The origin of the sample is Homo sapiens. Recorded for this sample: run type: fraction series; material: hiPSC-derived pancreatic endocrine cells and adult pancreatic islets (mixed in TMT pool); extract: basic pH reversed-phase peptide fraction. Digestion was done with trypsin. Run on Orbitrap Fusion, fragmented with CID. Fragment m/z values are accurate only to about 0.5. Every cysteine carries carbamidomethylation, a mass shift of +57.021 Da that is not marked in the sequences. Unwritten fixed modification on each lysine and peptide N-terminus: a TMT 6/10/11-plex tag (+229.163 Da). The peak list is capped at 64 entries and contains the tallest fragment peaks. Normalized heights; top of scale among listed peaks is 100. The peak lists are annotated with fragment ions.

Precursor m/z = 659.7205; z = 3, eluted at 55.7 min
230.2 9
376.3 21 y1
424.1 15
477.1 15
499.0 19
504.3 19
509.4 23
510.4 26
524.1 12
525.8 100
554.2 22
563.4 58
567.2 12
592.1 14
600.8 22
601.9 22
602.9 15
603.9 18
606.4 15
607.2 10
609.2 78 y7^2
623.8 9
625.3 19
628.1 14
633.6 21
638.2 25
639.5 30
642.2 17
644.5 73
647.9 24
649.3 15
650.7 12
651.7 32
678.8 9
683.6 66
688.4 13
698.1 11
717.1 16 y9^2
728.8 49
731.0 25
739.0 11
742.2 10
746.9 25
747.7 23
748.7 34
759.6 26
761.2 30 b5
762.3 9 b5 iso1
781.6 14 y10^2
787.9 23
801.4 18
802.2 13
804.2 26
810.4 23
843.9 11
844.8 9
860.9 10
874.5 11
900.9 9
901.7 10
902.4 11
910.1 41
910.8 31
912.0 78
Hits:
1) EGETDGIAELKK | very likely, 90%
Modifications: only the fixed ones | Molecular formula: C78[13C]12H152N17[15N]3O28 | Explained intensity: 11% | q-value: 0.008 | Source protein: Zinc phosphodiesterase ELAC protein 1 (ELAC1, Q9H777) | Organism: Homo sapiens | Measured neutral mass: 1976.140 Da | Order not shown by the fragments: E1-G2, T4-D5, G6-K11